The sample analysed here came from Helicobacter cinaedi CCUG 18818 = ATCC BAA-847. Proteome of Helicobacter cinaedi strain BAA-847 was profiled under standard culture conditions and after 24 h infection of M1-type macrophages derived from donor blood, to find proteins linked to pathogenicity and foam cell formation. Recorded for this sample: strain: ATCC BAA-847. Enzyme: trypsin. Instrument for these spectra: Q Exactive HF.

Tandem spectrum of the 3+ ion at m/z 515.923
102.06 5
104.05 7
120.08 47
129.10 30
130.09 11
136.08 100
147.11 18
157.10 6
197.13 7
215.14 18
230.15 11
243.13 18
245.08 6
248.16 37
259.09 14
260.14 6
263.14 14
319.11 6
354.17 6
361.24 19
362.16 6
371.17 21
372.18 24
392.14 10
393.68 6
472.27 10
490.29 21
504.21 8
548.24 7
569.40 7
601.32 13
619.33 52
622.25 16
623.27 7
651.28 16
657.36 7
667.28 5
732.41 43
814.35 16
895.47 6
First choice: MKEDFYLEELTK
Match confidence: 99%
Formula: C70H108N14O23S
Species: Helicobacter cinaedi
Neutral mass: 1544.747 Da
Order not fixed by the main ion series: M1-K2, E3-D4
Matched peaks: immonium E (102.06), immonium M (104.05), immonium F (120.08), y1-H2O+ (129.10), y1-NH3+ (130.09), immonium Y (136.08), y1+ (147.11), int(LT-H2O) (197.13), int(LT) (215.14), y2-H2O+ (230.15), int(LE) (243.13), int(ED) (245.08), y2+ (248.16), int(EE) (259.09), b2+ (260.14), int(LEE-H2O) (354.17), y3+ (361.24), int(LEE) (372.18), int(EDF) (392.14), y4-H2O+ (472.27), y4+ (490.29), b4+ (504.21), y5-H2O+ (601.32), y5+ (619.33), b5+ (651.28), y6+ (732.41), b6+ (814.35), y7+ (895.47)